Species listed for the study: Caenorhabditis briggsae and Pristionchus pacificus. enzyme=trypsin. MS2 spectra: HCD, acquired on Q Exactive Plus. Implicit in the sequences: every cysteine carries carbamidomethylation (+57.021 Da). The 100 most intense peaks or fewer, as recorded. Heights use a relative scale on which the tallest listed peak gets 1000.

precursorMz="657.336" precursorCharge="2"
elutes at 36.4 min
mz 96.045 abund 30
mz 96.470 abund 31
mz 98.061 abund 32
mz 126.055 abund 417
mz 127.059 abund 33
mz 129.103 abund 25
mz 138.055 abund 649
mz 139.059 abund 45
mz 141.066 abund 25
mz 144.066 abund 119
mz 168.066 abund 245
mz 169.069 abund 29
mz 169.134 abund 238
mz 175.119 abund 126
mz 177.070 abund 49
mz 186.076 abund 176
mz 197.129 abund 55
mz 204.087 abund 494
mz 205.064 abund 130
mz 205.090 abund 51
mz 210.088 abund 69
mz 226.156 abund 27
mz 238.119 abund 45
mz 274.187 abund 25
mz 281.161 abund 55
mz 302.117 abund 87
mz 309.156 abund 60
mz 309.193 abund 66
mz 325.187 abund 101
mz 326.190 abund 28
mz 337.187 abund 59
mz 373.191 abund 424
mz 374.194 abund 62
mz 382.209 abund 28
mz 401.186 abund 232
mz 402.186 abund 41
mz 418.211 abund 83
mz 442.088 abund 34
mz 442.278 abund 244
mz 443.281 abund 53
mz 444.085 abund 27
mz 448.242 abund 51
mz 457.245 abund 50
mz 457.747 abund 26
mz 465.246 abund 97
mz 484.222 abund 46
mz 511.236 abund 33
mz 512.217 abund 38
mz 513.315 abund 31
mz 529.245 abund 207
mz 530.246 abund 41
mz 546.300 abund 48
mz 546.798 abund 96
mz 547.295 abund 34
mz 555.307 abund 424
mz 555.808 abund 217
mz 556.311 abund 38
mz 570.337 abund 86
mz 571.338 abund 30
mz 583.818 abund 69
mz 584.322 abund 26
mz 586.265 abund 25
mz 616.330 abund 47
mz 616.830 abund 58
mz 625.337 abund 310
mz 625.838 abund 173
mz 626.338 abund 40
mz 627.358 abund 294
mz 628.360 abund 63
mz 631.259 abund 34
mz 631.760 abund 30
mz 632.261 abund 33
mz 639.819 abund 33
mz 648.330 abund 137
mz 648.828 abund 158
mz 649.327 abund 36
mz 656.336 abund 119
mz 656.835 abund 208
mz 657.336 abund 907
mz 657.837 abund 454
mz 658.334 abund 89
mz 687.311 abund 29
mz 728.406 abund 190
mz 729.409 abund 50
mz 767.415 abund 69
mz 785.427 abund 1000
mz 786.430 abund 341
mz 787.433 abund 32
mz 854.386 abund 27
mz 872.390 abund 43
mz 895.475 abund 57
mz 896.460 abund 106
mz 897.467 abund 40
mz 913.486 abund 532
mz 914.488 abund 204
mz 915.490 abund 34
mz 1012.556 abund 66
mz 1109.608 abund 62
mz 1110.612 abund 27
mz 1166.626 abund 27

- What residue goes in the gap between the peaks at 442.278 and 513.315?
  A residue mass of 71.037, that of alanine (A), matches the observed gap of 71.037.

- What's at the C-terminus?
  Residue: arginine (R).

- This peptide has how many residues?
  14 amino acid residues.

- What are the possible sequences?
  M[Oxidation]GPVQGTGGAPAVR 0.99

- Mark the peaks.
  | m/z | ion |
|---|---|
| 141.07 | b2-CH4SO |
| 169.13 | int. PV-CO |
| 175.12 | y1 |
| 177.07 | a2 |
| 197.13 | int. PV |
| 205.06 | b2 |
| 238.12 | b3-CH4SO |
| 274.19 | y2 |
| 302.12 | b3 |
| 325.19 | int. PVQ |
| 326.19 | int. PVQ M+1 |
| 337.19 | b4-CH4SO |
| 373.19 | a4 |
| 374.19 | a4 M+1 |
| 382.21 | int. GPVQ |
| 401.19 | b4 |
| 402.19 | b4 M+1 |
| 442.28 | y4 |
| 443.28 | y4 M+1 |
| 448.24 | y10-H2O 2+ |
| 457.25 | y10 2+ |
| 457.75 | y10 2+ M+1 |
| 465.25 | b5-CH4SO |
| 511.24 | b5-H2O |
| 512.22 | b5-NH3 |
| 513.32 | y5 |
| 529.25 | b5 |
| 530.25 | b5 M+1 |
| 546.30 | y12-H2O 2+ |
| 546.80 | y12-NH3 2+ |
| 547.30 | y12-NH3 2+ M+1 |
| 555.31 | y12 2+ |
| 555.81 | y12 2+ M+1 |
| 556.31 | y12 2+ M+2 |
| 570.34 | y6 |
| 571.34 | y6 M+1 |
| 583.82 | y13 2+ |
| 584.32 | y13 2+ M+1 |
| 586.27 | b6 |
| 625.34 | precursor-CH4SO 2+ |
| 625.84 | precursor-CH4SO 2+ M+1 |
| 626.34 | precursor-CH4SO 2+ M+2 |
| 627.36 | y7 |
| 628.36 | y7 M+1 |
| 648.33 | precursor-H2O 2+ |
| 648.83 | precursor-NH3 2+ |
| 649.33 | precursor-NH3 2+ M+1 |
| 657.34 | precursor 2+ |
| 657.84 | precursor 2+ M+1 |
| 658.33 | precursor 2+ M+2 |
| 687.31 | b7 |
| 728.41 | y8 |
| 729.41 | y8 M+1 |
| 767.42 | y9-H2O |
| 785.43 | y9 |
| 786.43 | y9 M+1 |
| 787.43 | y9 M+2 |
| 854.39 | b10-H2O |
| 872.39 | b10 |
| 895.48 | y10-H2O |
| 896.46 | y10-NH3 |
| 897.47 | y10-NH3 M+1 |
| 913.49 | y10 |
| 914.49 | y10 M+1 |
| 915.49 | y10 M+2 |
| 1012.56 | y11 |
| 1109.61 | y12 |
| 1110.61 | y12 M+1 |
| 1166.63 | y13 |